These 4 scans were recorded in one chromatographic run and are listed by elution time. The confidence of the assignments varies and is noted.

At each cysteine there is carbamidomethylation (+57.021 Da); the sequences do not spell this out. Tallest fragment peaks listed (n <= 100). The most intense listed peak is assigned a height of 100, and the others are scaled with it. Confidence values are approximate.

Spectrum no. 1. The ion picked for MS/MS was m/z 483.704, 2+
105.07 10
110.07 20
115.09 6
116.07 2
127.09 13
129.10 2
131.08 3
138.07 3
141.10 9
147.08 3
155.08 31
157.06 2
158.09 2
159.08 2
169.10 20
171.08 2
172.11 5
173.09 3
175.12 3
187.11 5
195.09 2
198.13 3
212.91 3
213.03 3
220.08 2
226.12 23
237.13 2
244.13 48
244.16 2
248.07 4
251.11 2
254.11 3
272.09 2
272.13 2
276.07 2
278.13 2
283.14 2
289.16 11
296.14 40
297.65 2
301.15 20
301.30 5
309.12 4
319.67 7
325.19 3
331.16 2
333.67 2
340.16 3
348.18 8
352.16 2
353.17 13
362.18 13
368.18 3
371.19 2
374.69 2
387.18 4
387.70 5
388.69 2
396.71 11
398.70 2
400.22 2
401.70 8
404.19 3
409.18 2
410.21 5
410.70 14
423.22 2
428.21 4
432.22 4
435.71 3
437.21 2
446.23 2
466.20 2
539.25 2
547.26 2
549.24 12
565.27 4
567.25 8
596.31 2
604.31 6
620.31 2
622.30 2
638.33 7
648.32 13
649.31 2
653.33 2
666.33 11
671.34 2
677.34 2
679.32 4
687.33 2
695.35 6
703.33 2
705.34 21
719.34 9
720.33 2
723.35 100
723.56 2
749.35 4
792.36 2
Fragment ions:
y2	289.16
y6	719.34
y5	604.31
b2	248.07
y3	404.19
y1	175.12
y1-NH3	158.09
a2	220.08
Candidate: SCDSLN[Deamidated]NR (confidence 0.45); else another sequence or form (confidence 0.55)

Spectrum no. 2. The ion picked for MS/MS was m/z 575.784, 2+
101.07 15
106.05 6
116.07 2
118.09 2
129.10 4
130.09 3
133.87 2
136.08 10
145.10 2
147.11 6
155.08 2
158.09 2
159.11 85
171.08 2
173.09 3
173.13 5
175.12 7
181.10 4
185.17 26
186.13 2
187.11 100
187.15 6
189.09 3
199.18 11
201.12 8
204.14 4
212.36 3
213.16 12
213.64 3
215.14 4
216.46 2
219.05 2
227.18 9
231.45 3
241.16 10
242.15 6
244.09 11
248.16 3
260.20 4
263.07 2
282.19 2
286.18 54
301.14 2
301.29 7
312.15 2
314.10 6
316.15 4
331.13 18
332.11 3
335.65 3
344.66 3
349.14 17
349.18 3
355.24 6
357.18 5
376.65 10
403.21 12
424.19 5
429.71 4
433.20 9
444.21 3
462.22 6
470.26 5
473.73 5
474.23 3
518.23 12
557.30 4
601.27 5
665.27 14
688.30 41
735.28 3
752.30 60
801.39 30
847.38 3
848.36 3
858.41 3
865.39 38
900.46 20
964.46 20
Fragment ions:
b2	187.11
a2	159.11
y6	752.30
b3	286.18
y6-CH4SO	688.30
y7	865.39
y7-CH4SO	801.39
int VL-CO	185.17
y8	964.46
y8-CH4SO	900.46
y5	665.27
y4	518.23
y3	403.21
int VL	213.16
y6²⁺	376.65
y7²⁺	433.20
int LS	201.12
y1	175.12
y5-CH4SO	601.27
y7-H2O²⁺	424.19
int LS-CO	173.13
y8-H2O²⁺	473.73
y6-CH4SO²⁺	344.66
y7-H2O	847.38
y6-NH3	735.28
y7-NH3	848.36
y1-NH3	158.09
int M[Oxidation]D	263.07
Candidate: SVVLSM[Oxidation]DNNR (confidence 0.99)
Mods: oxidation on M6 | Chemical formula: C45H79N15O18S

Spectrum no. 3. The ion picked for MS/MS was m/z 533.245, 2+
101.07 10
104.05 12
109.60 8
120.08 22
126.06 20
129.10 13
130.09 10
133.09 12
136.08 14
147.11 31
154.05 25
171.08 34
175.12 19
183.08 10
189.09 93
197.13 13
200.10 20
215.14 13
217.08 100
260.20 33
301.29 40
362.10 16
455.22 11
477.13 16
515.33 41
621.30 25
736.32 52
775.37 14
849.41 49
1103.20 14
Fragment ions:
b2	217.08
a2	189.09
y6	736.32
y7	849.41
y2	260.20
y1	147.11
y5	621.30
int DMN[Deamidated]D	477.13
int DMN[Deamidated]	362.10
y1-H2O	129.10
imm(M)	104.05
y1-NH3	130.09
Candidate: SEIDMN[Deamidated]DIK (confidence 0.95)
Mods: deamidation on N6 | Chemical formula: C43H72N10O19S | Source protein: Annexin A1 (ANXA1, P04083) | Location: 304-312

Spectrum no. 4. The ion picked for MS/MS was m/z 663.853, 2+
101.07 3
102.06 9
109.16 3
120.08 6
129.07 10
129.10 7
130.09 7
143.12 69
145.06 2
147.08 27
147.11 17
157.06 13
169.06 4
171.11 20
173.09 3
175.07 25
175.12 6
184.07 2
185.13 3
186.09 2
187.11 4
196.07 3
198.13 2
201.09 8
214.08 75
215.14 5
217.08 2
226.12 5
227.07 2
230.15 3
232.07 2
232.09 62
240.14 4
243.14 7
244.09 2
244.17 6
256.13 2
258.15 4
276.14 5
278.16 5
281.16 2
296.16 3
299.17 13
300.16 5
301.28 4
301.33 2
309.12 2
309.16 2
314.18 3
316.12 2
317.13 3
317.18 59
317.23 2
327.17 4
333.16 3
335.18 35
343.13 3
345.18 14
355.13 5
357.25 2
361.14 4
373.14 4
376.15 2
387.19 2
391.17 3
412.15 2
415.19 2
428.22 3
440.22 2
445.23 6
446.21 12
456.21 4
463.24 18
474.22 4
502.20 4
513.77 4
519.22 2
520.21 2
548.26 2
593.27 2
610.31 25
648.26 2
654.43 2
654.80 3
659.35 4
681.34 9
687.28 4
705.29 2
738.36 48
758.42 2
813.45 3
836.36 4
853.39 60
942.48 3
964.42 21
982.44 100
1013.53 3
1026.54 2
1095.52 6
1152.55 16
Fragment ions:
y8-NH3²⁺	463.24
y1	147.11
a1	102.06
b2	201.09
y1-H2O	129.10
y1-NH3	130.09
y2	244.17
a2	173.09
y7	813.45
b3	314.18
y9	1013.53
b3-H2O	296.16
y8	942.48
y3	357.25
Candidate: EALAENNLN[Deamidated]LPK (confidence 0.15); else EALAENN[Deamidated]LNLPK (confidence 0.05); else EALAEN[Deamidated]NLNLPK (confidence 0.05); else another sequence or form (confidence 0.75)
Same sequence; the site is what is uncertain.

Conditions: The biological material was derived from Homo sapiens. Sample details: material: explant culture medium; clinical group: normal (Collins grade 0-1); treatment: mechanical injury + TNF-alpha/IL-6/sIL-6R; dose: 60% strain impact; 25 ng/mL TNF-alpha + 50 ng/mL IL-6 + 250 ng/mL sIL-6R; time: pooled medium days 3-21; medium: low-glucose phenol red-free DMEM. The sample was digested using trypsin. Fragmentation by HCD; spectra measured on Q Exactive HF-X.